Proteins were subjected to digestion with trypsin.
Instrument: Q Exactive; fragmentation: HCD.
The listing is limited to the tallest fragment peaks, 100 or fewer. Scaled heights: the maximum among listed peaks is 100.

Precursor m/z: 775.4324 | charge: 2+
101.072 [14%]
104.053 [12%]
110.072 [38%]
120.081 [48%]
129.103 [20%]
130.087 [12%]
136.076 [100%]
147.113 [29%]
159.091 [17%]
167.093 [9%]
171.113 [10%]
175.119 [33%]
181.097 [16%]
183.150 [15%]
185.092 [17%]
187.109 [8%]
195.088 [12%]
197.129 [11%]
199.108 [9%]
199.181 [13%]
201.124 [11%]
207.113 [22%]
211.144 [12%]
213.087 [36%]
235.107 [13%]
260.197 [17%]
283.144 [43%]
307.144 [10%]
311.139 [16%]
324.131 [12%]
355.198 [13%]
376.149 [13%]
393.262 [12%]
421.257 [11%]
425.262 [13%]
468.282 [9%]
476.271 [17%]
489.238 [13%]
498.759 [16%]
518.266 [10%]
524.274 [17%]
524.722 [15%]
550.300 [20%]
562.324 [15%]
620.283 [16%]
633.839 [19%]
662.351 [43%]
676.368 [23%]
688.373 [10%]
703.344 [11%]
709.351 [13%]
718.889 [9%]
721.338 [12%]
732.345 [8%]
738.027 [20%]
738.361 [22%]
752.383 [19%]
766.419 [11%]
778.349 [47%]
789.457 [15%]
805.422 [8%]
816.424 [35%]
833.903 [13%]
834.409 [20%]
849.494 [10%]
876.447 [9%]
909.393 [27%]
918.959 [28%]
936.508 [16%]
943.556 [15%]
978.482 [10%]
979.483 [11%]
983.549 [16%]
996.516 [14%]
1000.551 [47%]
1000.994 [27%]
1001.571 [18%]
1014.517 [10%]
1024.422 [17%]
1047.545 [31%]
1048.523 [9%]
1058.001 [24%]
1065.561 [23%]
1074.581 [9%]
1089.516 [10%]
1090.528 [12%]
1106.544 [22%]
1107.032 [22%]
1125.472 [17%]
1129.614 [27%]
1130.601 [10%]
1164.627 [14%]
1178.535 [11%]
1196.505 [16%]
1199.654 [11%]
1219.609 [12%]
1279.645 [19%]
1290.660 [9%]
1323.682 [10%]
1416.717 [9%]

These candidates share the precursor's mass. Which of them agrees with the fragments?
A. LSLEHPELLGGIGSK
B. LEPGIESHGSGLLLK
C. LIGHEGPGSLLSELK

Final answer: C, LIGHEGPGSLLSELK. Matches among the b and y ions: 3 for A, 4 for B and 15 for C.

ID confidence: 99%
Assigned peaks: 110.072: Imm-H, 129.103: y1-H2O, 130.087: y1-NH3, 147.113: y1, 199.181: a2, 260.197: y2, 324.131: int GHE, 355.198: int PGSL, 393.262: a4, 421.257: b4, 468.282: int PGSLL, 476.271: y4, 550.300: b5, 633.839: y12++, 662.351: y13++, 718.889: y14++, 766.419: p-H2O++, 789.457: y7, 943.556: y9, 983.549: y10-NH3, 1000.551: y10, 1074.581: b11, 1129.614: y11, 1290.660: b13, 1323.682: y13